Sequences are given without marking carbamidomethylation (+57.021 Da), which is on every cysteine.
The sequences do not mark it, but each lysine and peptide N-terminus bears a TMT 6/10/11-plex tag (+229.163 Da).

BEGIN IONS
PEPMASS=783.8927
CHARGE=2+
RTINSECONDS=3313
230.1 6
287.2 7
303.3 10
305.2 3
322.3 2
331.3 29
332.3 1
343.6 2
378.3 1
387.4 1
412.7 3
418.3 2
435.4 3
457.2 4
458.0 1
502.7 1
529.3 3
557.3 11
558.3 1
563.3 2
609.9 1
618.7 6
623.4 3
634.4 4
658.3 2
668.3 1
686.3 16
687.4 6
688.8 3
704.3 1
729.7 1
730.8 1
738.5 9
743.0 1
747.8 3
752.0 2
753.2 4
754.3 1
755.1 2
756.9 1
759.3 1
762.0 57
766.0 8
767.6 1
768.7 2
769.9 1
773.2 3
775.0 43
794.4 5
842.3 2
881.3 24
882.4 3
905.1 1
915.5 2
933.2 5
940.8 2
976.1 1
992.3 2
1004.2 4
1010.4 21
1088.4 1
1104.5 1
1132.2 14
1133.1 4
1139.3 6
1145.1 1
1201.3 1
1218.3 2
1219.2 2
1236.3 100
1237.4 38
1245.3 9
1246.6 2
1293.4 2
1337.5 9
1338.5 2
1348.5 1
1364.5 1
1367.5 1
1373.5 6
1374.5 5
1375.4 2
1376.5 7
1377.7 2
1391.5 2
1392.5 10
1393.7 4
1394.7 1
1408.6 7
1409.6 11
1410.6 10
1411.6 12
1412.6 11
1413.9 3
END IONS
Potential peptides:
1. TPEESCAQIFR - 0.99
Formula: C64[13C]4H108N17[15N]O22S
Calculated mass: 1565.7711 Da
Precursor mass error: -0.2 ppm
Backbone bonds with an ion: 10 of 10
From protein: ATPase family AAA domain-containing protein 2B (ATAD2B, Q9ULI0)
Neutral mass: 1565.771 Da
Annotated peaks: [(303.3, "a1"), (322.3, "y2"), (331.3, "b1"), (435.4, "y3"), (529.3, "a3"), (557.3, "b3"), (558.3, "b3+i"), (563.3, "y4"), (618.7, "y10(2+)"), (634.4, "y5"), (686.3, "b4"), (687.4, "b4+i"), (773.2, "b5"), (775.0, "p-H2O(2+)"), (794.4, "y6"), (881.3, "y7"), (882.4, "y7+i"), (915.5, "b6-H2O"), (933.2, "b6"), (1004.2, "b7"), (1010.4, "y8"), (1132.2, "b8"), (1133.1, "b8+i"), (1139.3, "y9"), (1236.3, "y10"), (1237.4, "y10+i"), (1245.3, "b9"), (1392.5, "b10"), (1393.7, "b10+i")]

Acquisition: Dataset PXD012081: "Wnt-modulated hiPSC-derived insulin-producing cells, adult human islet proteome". Sample source (organism): Homo sapiens. Protein cleavage by trypsin. Instrument and fragmentation method: Orbitrap Fusion, CID. MS2 resolution: low (0.5 m/z tolerance).